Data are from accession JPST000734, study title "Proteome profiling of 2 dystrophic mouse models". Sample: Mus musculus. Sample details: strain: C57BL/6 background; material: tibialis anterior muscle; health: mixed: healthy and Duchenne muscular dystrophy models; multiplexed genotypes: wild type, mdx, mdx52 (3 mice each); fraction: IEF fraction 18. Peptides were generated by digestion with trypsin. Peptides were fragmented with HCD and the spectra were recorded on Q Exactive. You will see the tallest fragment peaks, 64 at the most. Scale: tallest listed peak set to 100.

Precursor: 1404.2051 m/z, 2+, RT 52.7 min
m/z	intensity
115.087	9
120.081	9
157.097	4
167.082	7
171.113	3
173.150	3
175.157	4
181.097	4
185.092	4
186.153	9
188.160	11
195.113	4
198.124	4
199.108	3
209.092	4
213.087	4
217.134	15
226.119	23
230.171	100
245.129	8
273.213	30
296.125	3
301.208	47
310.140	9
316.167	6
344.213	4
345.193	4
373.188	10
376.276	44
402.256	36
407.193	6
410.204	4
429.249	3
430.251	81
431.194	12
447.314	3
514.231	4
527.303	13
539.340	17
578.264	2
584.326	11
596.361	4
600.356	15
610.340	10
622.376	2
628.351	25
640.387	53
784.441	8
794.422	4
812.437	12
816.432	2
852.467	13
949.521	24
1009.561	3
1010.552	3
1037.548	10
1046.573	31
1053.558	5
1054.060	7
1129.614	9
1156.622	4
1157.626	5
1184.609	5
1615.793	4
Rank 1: (tmt)-AEPTPSPQFPFADM(ox)PPPDTYK(tmt), 99%
Calculated monoisotopic mass: 2806.3930 Da
Precursor error: +1.0 ppm
Matched intensity: 88%
Source protein: Titin (Ttn, A2ASS6)
Location: 874-894
Peaks accounted for: immonium F = 120.081, internal PS-CO = 157.097, internal PS-H2O = 167.082, internal PT-CO = 171.113, internal PT-H2O = 181.097, internal PS = 185.092, internal PP = 195.113, internal PQ-CO = 198.124, internal PT = 199.108, internal PD = 213.087, internal FP-CO = 217.134, internal PQ = 226.119, intact tag = 230.171, internal FP = 245.129, a1 = 273.213, b1 = 301.208, internal PPD = 310.140, internal PFA = 316.167, internal PQF = 373.188, y1 = 376.276, a2 = 402.256, internal PPPD = 407.193, internal PSPQ = 410.204, b2 = 430.251, internal PFAD = 431.194, b3 = 527.303, y2 = 539.340, a4 = 600.356, b4-H2O = 610.340, y3-H2O = 622.376, b4 = 628.351, y3 = 640.387, a6 = 784.441, b6-H2O = 794.422, b6 = 812.437, y5 = 852.467, y6 = 949.521, b8 = 1037.548, y7 = 1046.573, y8-CH4SO = 1129.614, a9 = 1156.622, a9 iso1 = 1157.626, b9 = 1184.609